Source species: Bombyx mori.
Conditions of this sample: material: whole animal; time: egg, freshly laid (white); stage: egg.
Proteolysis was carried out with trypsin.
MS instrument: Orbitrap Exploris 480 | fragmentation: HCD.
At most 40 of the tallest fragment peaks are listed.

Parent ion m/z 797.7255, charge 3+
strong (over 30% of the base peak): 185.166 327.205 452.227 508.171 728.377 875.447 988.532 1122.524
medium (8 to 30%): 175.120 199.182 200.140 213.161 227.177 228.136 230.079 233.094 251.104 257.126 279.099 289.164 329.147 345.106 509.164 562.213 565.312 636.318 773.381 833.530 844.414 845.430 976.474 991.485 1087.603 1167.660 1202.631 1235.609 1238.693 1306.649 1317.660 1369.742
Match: VLNLEMEAGQAIMFAHC[+57.0215]TSLR
Confidence: 0.90
Mods: carbamidomethylation on C17 | Elemental formula: C102H167N29O31S3 | Calculated mass: 2390.1545 Da | Error: +0.1 ppm | Matched intensity: 29% | Protein match: Heparanase (A0A8R1WL61) | Protein positions: 326-346 | Organism: Bombyx mori | Observed mass: 2390.155 Da
Interpreted peaks: 175.12 y1 | 636.32 y5 | 773.38 y6 | 844.41 y7 | 991.49 y8 | 1122.52 y9 | 1235.61 y10 | 1306.65 y11 | 213.16 b2 | 327.21 b3 | 185.17 a2 | 257.13 int. AGQ